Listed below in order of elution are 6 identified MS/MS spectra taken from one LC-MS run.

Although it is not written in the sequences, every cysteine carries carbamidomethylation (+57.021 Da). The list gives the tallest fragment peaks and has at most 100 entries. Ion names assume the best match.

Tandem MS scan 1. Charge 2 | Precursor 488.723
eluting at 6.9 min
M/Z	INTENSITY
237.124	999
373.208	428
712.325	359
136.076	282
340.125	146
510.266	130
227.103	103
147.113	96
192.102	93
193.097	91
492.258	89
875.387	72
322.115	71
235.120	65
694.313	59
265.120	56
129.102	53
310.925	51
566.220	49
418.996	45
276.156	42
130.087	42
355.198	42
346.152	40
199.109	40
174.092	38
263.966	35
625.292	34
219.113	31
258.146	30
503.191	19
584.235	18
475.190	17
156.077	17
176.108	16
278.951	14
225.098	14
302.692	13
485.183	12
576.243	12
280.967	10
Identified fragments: 129.10 -> y1-H2O; 130.09 -> y1-NH3; 136.08 -> imm Y; 147.11 -> y1; 199.11 -> int(PE-CO); 227.10 -> int(PE); 235.12 -> int(HP); 237.12 -> a2; 258.15 -> y2-H2O; 265.12 -> b2; 276.16 -> y2; 322.12 -> int(SDH-H2O); 340.13 -> int(SDH); 355.20 -> y3-H2O; 373.21 -> y3; 492.26 -> y4-H2O; 503.19 -> int(YSDH); 510.27 -> y4; 625.29 -> y5; 694.31 -> y6-H2O; 712.33 -> y6; 875.39 -> y7
Candidate: TYSDHPEK, very strong, 99%
PTMs: none
Calculated monoisotopic mass: 975.4298 Da
Bond coverage: 7 of 7
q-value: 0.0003

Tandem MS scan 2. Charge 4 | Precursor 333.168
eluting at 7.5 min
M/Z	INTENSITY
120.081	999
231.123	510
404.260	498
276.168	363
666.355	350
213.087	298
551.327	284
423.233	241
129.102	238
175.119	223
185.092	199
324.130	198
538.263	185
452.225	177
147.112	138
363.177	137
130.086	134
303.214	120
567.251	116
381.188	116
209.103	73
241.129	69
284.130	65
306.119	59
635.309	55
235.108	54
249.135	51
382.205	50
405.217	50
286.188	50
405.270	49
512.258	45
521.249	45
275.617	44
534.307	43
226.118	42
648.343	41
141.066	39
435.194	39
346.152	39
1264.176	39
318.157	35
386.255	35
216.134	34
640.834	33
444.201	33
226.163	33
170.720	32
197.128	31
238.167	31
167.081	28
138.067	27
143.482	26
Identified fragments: 120.08 -> imm F; 129.10 -> y1-H2O; 130.09 -> y1-NH3; 147.11 -> y1; 185.09 -> int(DP-CO); 209.10 -> int(HA); 213.09 -> int(DP); 216.13 -> a2; 226.12 -> b2-H2O; 275.62 -> b5-NH3^2; 276.17 -> y4^2; 284.13 -> b5^2; 286.19 -> y2-NH3; 303.21 -> y2; 324.13 -> int(HAD); 363.18 -> b3-H2O; 381.19 -> b3; 382.21 -> y6^2; 386.26 -> y3-H2O; 404.26 -> y3; 435.19 -> b4-NH3; 452.23 -> b4; 534.31 -> y4-NH3; 551.33 -> y4; 567.25 -> b5; 648.34 -> y5-H2O; 666.36 -> y5
Candidate: DKHADPDFTRK, very strong, 99%
PTMs: none
Calculated monoisotopic mass: 1328.6473 Da
Bond coverage: 8 of 10
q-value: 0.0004

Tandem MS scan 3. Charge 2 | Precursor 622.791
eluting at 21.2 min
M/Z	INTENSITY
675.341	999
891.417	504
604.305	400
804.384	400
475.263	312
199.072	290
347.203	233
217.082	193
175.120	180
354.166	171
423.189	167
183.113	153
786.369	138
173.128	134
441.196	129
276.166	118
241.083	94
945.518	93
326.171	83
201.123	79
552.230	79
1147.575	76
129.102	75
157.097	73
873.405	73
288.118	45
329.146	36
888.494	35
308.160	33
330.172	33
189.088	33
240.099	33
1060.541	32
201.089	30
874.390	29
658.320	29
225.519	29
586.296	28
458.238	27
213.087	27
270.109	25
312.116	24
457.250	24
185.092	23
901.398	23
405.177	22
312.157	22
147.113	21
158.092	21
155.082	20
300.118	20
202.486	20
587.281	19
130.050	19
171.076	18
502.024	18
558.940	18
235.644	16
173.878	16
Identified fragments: 158.09 -> y1-NH3; 173.13 -> int(LS-CO); 175.12 -> y1; 183.11 -> int(LS-H2O); 189.09 -> int(SE-CO); 199.07 -> int(SE-H2O); 201.09 -> int(EA); 201.12 -> int(LS); 213.09 -> a2; 217.08 -> int(SE); 241.08 -> b2; 270.11 -> int(SEA-H2O); 276.17 -> y2; 288.12 -> int(SEA); 326.17 -> a3; 329.15 -> int(AEQ); 347.20 -> y3; 354.17 -> b3; 423.19 -> b4-H2O; 441.20 -> b4; 457.25 -> y4-H2O; 458.24 -> y4-NH3; 475.26 -> y4; 552.23 -> b5-H2O; 586.30 -> y5-H2O; 587.28 -> y5-NH3; 604.31 -> y5; 658.32 -> y6-NH3; 675.34 -> y6; 786.37 -> y7-H2O; 804.38 -> y7; 873.41 -> y8-H2O; 874.39 -> y8-NH3; 891.42 -> y8
Candidate: (-17.03)-QELSEAEQATR, very strong, 99%
PTMs: cyclisation to pyroglutamate on the N-terminus
Calculated monoisotopic mass: 1243.5681 Da
Bond coverage: 9 of 10
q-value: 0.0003

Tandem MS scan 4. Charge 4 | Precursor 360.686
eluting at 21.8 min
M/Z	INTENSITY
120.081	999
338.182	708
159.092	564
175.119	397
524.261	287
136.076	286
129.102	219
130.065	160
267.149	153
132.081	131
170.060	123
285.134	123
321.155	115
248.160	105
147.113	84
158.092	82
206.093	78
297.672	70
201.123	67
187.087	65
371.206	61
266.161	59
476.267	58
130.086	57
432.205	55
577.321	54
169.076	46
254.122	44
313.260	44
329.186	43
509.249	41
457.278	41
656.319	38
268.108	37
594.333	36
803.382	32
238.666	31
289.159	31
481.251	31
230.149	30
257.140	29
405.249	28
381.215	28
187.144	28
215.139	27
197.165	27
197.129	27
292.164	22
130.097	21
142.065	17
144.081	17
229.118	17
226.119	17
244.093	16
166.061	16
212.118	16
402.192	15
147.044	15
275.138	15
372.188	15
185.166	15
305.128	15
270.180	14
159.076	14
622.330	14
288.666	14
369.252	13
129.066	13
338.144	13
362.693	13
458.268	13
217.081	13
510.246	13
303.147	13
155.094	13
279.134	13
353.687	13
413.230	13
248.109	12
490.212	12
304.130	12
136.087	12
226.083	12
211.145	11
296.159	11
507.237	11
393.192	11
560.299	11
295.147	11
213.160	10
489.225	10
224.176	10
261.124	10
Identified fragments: 120.08 -> imm F; 136.08 -> imm Y; 158.09 -> y1-NH3; 159.09 -> imm W; 175.12 -> y1; 226.08 -> int(NE-H2O); 244.09 -> int(NE); 254.12 -> y3-NH3^2; 257.14 -> int(FH-CO); 266.16 -> int(HK); 267.15 -> a2; 285.13 -> int(FH); 295.15 -> b2; 321.16 -> y2-NH3; 338.18 -> y2; 372.19 -> int(KNE); 393.19 -> b6-H2O^2; 402.19 -> b6^2; 413.23 -> int(FHK); 432.21 -> b3; 507.24 -> y3-NH3; 509.25 -> int(HKNE); 524.26 -> y3; 560.30 -> b4; 803.38 -> b6
Candidate: FFHKNEIWYR, very strong, 99%
PTMs: none
Calculated monoisotopic mass: 1438.7146 Da
Bond coverage: 7 of 9
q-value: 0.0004

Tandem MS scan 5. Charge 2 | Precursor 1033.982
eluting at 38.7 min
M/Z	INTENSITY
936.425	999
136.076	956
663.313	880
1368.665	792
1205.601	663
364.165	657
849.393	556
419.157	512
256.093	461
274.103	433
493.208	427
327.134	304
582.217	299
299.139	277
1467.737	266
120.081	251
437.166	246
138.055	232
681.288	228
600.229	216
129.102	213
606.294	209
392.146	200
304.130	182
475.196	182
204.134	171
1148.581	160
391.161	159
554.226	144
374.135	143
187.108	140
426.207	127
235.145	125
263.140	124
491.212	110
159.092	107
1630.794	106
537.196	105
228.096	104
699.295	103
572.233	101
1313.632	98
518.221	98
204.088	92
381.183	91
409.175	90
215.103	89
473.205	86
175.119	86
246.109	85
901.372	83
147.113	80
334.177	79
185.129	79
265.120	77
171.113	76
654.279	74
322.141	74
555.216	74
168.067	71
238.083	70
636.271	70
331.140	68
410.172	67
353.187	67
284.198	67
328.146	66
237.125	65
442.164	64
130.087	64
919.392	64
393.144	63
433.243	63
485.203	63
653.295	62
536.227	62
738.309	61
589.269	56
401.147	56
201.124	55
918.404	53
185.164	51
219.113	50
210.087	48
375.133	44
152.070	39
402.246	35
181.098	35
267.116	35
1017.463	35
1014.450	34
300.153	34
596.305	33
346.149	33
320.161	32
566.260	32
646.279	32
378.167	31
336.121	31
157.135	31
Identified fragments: 129.10 -> y1-H2O; 130.09 -> y1-NH3; 136.08 -> imm Y; 147.11 -> y1; 159.09 -> imm W; 171.11 -> int(GI); 187.11 -> y2-NH3; 204.13 -> y2; 235.15 -> int(YV-CO); 237.13 -> int(TY-CO); 246.11 -> a3; 256.09 -> b3-H2O; 263.14 -> int(YV); 265.12 -> int(TY); 274.10 -> b3; 299.14 -> int(YY-CO); 300.15 -> int(GLE); 304.13 -> int(GTY-H2O); 320.16 -> int(VYG); 322.14 -> int(GTY); 327.13 -> int(YY); 331.14 -> int(SWG); 334.18 -> int(YGI); 364.17 -> y3; 409.18 -> a4; 419.16 -> b4-H2O; 433.24 -> int(VYGI); 437.17 -> b4; 475.20 -> y4-H2O; 485.20 -> int(GTYY); 493.21 -> y4; 572.23 -> a5; 582.22 -> b5-H2O; 589.27 -> y5-NH3; 600.23 -> b5; 606.29 -> y5; 663.31 -> y6; 681.29 -> b6-H2O; 699.30 -> b6; 849.39 -> y7; 901.37 -> b8-H2O; 919.39 -> b8; 936.43 -> y8; 1014.45 -> b9-H2O; 1148.58 -> y10; 1205.60 -> y11; 1368.67 -> y12; 1467.74 -> y13; 1630.79 -> y14
Candidate: DGTYYVYGIVSWGLECGK, very strong, 99%
PTMs: only the fixed ones
Calculated monoisotopic mass: 2065.9455 Da
Bond coverage: 14 of 17
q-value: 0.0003

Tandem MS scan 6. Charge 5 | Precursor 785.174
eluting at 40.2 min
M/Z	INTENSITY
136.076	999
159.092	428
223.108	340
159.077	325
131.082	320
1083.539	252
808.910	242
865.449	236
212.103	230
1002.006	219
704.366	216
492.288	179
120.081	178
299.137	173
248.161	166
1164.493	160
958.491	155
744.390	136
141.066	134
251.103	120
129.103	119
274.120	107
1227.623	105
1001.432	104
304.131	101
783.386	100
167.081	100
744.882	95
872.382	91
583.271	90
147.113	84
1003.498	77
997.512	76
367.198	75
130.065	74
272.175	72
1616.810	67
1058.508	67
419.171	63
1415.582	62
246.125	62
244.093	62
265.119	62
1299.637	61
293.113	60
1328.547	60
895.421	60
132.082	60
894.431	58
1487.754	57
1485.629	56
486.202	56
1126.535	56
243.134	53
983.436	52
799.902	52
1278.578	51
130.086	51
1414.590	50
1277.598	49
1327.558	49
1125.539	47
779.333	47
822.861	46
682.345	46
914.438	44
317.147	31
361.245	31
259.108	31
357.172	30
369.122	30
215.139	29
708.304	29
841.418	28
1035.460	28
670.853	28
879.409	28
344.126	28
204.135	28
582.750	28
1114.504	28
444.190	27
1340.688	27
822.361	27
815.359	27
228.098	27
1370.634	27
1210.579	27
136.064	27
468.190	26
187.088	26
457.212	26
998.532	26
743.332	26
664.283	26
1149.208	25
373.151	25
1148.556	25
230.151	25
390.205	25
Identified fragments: 120.08 -> imm F; 129.10 -> y1-H2O; 130.09 -> y1-NH3; 131.08 -> a2; 136.08 -> imm Y; 141.07 -> b2-H2O; 147.11 -> y1; 159.08 -> b2; 159.09 -> imm W; 212.10 -> b3-H2O; 215.14 -> int(IT); 223.11 -> int(SY-CO); 230.15 -> y2-H2O; 243.13 -> int(EI); 244.09 -> int(NE); 246.13 -> int(SW-CO); 248.16 -> y2; 251.10 -> int(SY); 265.12 -> int(YE-CO); 274.12 -> int(SW); 293.11 -> int(YE); 299.14 -> b4-H2O; 317.15 -> b4; 344.13 -> int(PDM); 361.25 -> y3; 390.21 -> int(IEF); 457.21 -> int(PDML); 492.29 -> y4; 670.85 -> y11^2; 704.37 -> y6; 744.39 -> y12^2; 799.90 -> y13-H2O^2; 808.91 -> y13^2; 822.36 -> b14^2; 822.86 -> b14^2 13C; 841.42 -> y7; 865.45 -> y14^2; 958.49 -> y15^2; 1002.01 -> y16^2; 1083.54 -> y17^2; 1210.58 -> y10-NH3; 1227.62 -> y10; 1340.69 -> y11; 1487.75 -> y12; 1616.81 -> y13
Candidate: ASASYYEQYHSLNEIYSWIEFITERHPDMLTK, very strong, 99%
PTMs: none
Calculated monoisotopic mass: 3920.8356 Da
Bond coverage: 17 of 31
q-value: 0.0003
Apparently also in the isolation window: EPCVESLVSQYFQTVTDYGK (3+), giving 204.14 -> y2; 367.20 -> y3; 486.20 -> b4; 583.27 -> y5; 682.35 -> y6; 783.39 -> y7; 815.36 -> b7

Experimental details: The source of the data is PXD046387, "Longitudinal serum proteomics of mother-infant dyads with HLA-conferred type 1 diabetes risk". Organism of origin: Homo sapiens. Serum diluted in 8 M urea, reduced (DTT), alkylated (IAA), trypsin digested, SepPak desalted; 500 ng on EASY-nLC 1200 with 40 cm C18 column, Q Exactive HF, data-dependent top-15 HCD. Proteins were proteolysed with trypsin. The mass spectrometer used was Q Exactive HF, with HCD as the fragmentation method.